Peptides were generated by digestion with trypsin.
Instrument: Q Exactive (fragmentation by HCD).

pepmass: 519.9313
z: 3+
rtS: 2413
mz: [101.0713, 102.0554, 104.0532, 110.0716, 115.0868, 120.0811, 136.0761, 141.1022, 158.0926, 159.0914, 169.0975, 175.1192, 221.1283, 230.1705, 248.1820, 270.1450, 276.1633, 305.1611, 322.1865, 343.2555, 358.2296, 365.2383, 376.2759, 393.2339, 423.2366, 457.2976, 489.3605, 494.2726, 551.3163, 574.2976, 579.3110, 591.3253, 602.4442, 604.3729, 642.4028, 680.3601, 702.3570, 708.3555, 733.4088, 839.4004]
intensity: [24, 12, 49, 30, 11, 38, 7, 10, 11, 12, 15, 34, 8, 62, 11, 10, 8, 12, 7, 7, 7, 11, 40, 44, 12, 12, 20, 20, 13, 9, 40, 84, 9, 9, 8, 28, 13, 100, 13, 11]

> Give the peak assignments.
175.1192 y1 +R, 322.1865 y2 +F, 423.2366 y3 +T, 494.2726 y4 +A, 591.3253 y5 +P, 393.2339 b1 +[TMT6plex]-Y, 579.3110 b2 +W, 708.3555 b3 +E, 839.4004 b4 +M, 158.0926 y1-17, 305.1611 y2-17, 574.2976 y5-17, 702.3570 y6-17, 365.2383 a1, 551.3163 a2, 680.3601 a3, 141.1022 internal-PA-28, 169.0975 internal-PA, 270.1450 internal-PAT, 101.0713 Q immonium, 102.0554 E immonium, 104.0532 M immonium, 120.0811 F immonium, 136.0761 Y immonium, 159.0914 W immonium, 230.1705 whole tag

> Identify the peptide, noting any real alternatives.
[TMT6plex]-YWEMQPATFR (99%)

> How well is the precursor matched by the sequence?
The mass error is +4.6 ppm, as the calculated m/z is 519.9289.

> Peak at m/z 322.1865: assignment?
m/z 322.1865 is assigned as y2, that is, the last 2 residues (FR), charge 1+.

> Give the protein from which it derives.
Asporin (ASPN, Q9BXN1), residues 356 to 365.